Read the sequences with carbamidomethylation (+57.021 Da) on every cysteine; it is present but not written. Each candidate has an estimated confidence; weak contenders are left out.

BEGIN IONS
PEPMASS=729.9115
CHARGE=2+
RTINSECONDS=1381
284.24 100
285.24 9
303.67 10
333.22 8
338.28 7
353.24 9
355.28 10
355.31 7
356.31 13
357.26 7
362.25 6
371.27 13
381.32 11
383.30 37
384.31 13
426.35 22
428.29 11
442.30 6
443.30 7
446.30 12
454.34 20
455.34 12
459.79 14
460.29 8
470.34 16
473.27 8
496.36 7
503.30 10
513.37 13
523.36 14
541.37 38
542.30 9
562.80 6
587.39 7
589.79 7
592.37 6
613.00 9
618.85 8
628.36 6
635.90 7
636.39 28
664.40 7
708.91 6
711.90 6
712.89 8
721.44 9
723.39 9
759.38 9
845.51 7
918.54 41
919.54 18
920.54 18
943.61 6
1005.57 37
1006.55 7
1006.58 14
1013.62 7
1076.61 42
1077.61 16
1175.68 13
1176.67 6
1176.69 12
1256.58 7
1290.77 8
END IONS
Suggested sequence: GILVASPFVELEGK
Estimated confidence: probable, 90%
Modifications: none; Theoretical neutral mass: 1457.8130 Da; Mass error: -3.1 ppm; Intensity explained: 59%; Bond coverage: 6 of 13; From protein: Oxysterol-binding protein homolog 4 (KES1, P35844); Organism: Saccharomyces cerevisiae
Marked peaks: 284.24 (b3), 333.22 (y3), 355.28 (a4), 383.30 (b4), 384.31 (b4 isotope), 426.35 (a5), 428.29 (y4-H2O), 446.30 (y4), 454.34 (b5), 459.79 (y8++), 503.30 (y9++), 513.37 (a6), 523.36 (b6-H2O), 541.37 (b6), 542.30 (b6 isotope), 635.90 (y12-H2O++), 918.54 (y8), 919.54 (y8 isotope), 1005.57 (y9), 1006.55 (y9 isotope), 1013.62 (b10), 1076.61 (y10), 1077.61 (y10 isotope), 1175.68 (y11), 1176.67 (y11 isotope)

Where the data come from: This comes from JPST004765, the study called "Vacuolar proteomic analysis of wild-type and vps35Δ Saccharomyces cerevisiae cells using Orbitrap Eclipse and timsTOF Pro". The sample was taken from Saccharomyces cerevisiae. Conditions of this sample: strain: BY4741; material: isolated vacuoles; genotype: wild type; time: stationary phase. The proteins had been digested by trypsin. Expect fragment mass errors of up to 0.5 m/z.